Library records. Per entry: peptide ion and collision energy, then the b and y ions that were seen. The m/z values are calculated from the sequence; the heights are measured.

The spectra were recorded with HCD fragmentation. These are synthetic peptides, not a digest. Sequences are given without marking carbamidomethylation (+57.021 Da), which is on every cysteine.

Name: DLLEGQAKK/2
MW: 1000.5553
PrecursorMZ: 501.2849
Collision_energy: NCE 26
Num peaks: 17
147.113 170 y1+
229.118 999 b2+
275.208 70 y2+
330.687 20 y6++
342.202 310 b3+
346.245 60 y3+
387.229 939 y7++
443.771 380 y8++
471.245 110 b4+
474.303 40 y4+
528.266 10 b5+
531.325 649 y5+
656.325 30 b6+
660.367 979 y6+
727.362 50 b7+
773.452 879 y7+
855.457 20 b8+

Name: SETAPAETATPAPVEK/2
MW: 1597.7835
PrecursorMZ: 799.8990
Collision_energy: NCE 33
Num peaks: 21
147.113 50 y1+
217.082 569 b2+
276.155 100 y2+
318.130 549 b3+
375.224 20 y3+
389.167 90 b4+
472.277 579 y4+
486.219 20 b5+
543.314 50 y5+
557.257 20 b6+
605.819 569 y12++
640.366 899 y6+
686.299 20 b7+
741.414 340 y7+
812.451 200 y8+
913.499 300 y9+
1042.542 220 y10+
1113.579 170 y11+
1210.631 999 y12+
1281.668 60 y13+
1382.716 40 y14+

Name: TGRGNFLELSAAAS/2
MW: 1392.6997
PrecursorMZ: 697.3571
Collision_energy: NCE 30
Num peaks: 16
159.076 419 b2+
177.087 516 y2+
248.124 86 y3+
373.701 129 b7++
406.193 75 y5+
438.222 516 b8++
494.764 462 b9++
538.280 290 b10++
573.799 107 b11++
609.317 86 b12++
633.310 161 b6+
746.394 398 b7+
875.437 999 b8+
988.521 462 b9+
1075.553 279 b10+
1217.627 236 b12+

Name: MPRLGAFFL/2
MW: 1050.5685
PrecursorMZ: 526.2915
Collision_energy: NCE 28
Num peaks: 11
132.102 200 y1+
279.170 340 y2+
385.202 20 b3+
387.210 60 b7++
460.744 50 b8++
498.286 10 b4+
555.307 20 b5+
626.344 170 b6+
773.413 999 b7+
823.482 20 y7+
920.481 440 b8+